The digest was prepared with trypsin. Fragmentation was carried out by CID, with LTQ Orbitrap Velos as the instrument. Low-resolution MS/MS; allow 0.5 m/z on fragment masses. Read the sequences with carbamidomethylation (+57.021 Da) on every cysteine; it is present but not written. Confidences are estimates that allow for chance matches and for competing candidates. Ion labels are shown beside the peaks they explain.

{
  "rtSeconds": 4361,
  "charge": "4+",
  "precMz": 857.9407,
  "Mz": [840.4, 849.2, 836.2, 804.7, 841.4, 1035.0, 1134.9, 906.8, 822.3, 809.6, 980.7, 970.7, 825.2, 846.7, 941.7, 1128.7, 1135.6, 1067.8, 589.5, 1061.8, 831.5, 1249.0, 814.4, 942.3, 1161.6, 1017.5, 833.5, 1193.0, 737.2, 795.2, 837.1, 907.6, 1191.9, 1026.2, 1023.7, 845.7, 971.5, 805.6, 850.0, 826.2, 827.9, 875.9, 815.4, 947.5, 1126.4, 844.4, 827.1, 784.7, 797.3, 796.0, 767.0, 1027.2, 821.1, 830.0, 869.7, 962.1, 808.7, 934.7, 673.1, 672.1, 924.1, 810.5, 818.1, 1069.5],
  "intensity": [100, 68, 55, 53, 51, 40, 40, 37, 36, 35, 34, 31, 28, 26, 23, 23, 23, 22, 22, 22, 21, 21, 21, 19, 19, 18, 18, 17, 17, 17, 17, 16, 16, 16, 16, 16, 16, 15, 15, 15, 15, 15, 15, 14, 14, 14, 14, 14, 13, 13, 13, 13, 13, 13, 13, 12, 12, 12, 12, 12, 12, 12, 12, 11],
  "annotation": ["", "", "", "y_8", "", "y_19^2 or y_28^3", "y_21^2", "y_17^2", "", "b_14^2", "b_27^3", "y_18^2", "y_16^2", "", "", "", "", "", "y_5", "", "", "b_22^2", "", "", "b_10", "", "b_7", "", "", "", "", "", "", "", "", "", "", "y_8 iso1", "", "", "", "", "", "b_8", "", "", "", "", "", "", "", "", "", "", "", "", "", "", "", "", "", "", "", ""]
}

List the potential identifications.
{"DLVFTKENTITVQQYDSNGTKLEGSAVEITK": "firm"}

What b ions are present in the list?
b7, b8, b10, b14, b22 and b27.